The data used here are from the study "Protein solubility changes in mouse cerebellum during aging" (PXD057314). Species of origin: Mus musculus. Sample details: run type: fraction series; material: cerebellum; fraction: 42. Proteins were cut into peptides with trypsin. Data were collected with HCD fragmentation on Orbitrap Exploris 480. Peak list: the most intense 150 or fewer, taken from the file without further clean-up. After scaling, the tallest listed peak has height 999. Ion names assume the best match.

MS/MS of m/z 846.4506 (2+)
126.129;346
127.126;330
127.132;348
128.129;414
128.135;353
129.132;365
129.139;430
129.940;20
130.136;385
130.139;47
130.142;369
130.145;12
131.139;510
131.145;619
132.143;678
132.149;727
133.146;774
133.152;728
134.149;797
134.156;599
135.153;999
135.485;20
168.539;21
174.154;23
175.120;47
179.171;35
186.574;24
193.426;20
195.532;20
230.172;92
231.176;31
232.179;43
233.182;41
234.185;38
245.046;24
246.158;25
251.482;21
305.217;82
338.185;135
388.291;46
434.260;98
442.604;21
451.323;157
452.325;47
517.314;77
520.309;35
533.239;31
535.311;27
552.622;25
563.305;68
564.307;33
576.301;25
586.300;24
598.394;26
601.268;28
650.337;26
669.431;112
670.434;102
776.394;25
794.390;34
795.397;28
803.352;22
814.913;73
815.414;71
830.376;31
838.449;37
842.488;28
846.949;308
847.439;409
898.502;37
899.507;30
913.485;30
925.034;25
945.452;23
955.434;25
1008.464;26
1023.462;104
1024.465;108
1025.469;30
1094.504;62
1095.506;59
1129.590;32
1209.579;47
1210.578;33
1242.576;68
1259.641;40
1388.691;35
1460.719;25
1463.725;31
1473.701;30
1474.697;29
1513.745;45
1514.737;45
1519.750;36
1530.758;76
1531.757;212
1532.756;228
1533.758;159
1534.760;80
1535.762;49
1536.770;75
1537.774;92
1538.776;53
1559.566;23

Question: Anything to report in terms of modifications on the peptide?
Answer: Yes, it carries a TMTpro tag on the N-terminus and a TMTpro tag on K11.

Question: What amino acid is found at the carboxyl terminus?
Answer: Residue: lysine (K).

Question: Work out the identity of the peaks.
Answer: y1 451.32; y2 598.39; y3 669.43; y6 898.50; y9 1129.59; b1 434.26; b2 563.31; b3 650.34; b5 794.39; b8 1023.46; b9 1094.50; a2 535.31; cleaved tag 305.22; reporter ion 126.13; reporter ion 127.13; reporter ion 127.13; reporter ion 128.13; reporter ion 128.14; reporter ion 129.13; reporter ion 129.14; reporter ion 130.14; reporter ion 130.14; reporter ion 130.14; reporter ion 130.15; reporter ion 131.14; reporter ion 131.15; reporter ion 132.14; reporter ion 132.15; reporter ion 133.15; reporter ion 133.15; reporter ion 134.15; reporter ion 134.16; reporter ion 135.15; y1 iso1 452.33; b2 iso1 564.31; b5 iso1 795.40; y6 iso1 899.51; b8 iso1 1024.47; b8 iso2 1025.47; b9 iso1 1095.51

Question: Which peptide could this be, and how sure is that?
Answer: [TMTpro]-EESGSGGDAFK[TMTpro] - near certain